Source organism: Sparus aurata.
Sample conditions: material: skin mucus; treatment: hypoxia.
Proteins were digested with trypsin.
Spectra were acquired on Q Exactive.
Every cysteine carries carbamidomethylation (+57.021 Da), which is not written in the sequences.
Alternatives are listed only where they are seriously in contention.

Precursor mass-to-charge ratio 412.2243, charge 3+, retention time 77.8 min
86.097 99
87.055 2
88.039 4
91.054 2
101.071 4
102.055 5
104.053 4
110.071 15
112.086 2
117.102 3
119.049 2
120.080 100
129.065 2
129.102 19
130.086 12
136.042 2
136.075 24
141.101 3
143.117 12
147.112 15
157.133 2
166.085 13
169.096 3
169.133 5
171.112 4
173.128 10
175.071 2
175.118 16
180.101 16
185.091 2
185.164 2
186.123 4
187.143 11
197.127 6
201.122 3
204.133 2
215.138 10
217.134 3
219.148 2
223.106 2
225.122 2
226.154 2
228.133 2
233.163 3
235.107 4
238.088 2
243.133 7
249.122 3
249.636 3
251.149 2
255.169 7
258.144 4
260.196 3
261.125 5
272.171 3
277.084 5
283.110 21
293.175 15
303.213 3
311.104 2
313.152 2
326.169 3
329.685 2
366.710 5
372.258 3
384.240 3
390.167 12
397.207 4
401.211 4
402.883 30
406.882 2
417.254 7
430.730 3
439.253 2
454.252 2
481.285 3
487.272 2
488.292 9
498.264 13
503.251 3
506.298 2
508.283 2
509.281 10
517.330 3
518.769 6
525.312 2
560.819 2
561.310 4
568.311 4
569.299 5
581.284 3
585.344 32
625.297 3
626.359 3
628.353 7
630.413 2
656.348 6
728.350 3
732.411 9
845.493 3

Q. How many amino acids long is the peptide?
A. A total of 10 residues.

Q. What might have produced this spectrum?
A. LM[+15.9949]ELFPANKR - near certain

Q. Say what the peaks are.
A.
  86.10 imm. L/I
  87.06 imm. N
  102.06 imm. E
  104.05 imm. M
  112.09 imm. R-NH3
  120.08 imm. F
  141.10 internal PA-CO
  169.10 internal PA
  175.12 y_1
  197.13 b_2-CH4SO
  215.14 internal EL-CO
  225.12 internal EL-H2O
  243.13 internal EL
  261.13 b_2
  277.08 internal M[+15.9949]E
  293.18 y_5++
  303.21 y_2
  326.17 b_3-CH4SO
  366.71 y_6++
  390.17 b_3
  417.25 y_3
  439.25 b_4-CH4SO
  488.29 y_4
  503.25 b_4
  568.31 y_5-NH3
  585.34 y_5
  732.41 y_6
  845.49 y_7

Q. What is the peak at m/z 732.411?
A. m/z 732.411 is y_6: the last 6 residues (FPANKR), charge 1+.

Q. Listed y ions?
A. y1, y2, y3, y4, y5, y6 and y7.

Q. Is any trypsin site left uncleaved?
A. Missed cleavages: 1; C-terminal to K9.

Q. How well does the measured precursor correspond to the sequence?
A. The m/z calculates to 412.2253, so the error is -2.4 ppm.